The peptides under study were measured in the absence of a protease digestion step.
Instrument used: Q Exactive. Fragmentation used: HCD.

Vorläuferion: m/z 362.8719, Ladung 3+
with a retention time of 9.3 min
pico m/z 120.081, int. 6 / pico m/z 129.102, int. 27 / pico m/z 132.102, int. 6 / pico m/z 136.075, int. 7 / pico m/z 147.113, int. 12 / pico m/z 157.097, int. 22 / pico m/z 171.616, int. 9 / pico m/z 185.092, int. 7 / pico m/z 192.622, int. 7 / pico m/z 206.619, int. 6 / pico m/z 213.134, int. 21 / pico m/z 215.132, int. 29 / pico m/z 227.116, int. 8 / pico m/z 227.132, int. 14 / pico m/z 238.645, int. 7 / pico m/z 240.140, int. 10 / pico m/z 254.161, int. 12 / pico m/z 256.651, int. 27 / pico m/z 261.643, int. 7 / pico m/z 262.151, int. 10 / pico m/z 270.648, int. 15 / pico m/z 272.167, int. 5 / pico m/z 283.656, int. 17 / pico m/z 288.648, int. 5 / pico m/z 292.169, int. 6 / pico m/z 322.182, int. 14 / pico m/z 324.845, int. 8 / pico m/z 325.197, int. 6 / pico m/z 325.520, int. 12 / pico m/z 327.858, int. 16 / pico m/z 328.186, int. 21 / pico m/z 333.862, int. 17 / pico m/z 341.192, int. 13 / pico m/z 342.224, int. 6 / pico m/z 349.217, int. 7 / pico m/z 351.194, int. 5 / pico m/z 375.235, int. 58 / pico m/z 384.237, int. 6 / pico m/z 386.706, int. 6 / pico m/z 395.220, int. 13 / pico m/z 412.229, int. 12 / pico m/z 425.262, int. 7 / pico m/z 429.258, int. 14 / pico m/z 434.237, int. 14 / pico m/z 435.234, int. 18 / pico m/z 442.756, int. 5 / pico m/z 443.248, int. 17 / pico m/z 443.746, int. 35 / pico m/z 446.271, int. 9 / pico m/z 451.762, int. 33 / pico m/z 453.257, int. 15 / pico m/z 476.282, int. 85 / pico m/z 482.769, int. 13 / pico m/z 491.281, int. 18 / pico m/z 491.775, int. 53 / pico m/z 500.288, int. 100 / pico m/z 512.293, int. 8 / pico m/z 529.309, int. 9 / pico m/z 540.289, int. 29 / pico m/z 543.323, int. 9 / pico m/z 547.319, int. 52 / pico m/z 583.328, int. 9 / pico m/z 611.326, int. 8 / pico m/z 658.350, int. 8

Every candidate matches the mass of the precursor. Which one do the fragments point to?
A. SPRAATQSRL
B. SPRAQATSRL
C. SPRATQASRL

Candidate B: SPRAQATSRL.

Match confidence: firm
Explained peaks:
y_1 132.102
a_2 157.097
b_2 185.092
b_4^2 206.619
y_4^2 238.645
internal PR 254.161
b_5-H2O^2 261.643
b_5^2 270.648
internal PRA 325.197
y_9^3 333.862
b_3 341.192
y_3 375.235
a_4 384.237
b_4 412.229
y_8-H2O^2 442.756
y_8-NH3^2 443.248
y_8^2 451.762
internal PRAQ 453.257
y_4 476.282
y_9-H2O^2 491.281
y_9-NH3^2 491.775
y_9^2 500.288
a_5 512.293
y_5-H2O 529.309
b_5 540.289
y_5 547.319
a_6 583.328
b_6 611.326
y_6-NH3 658.350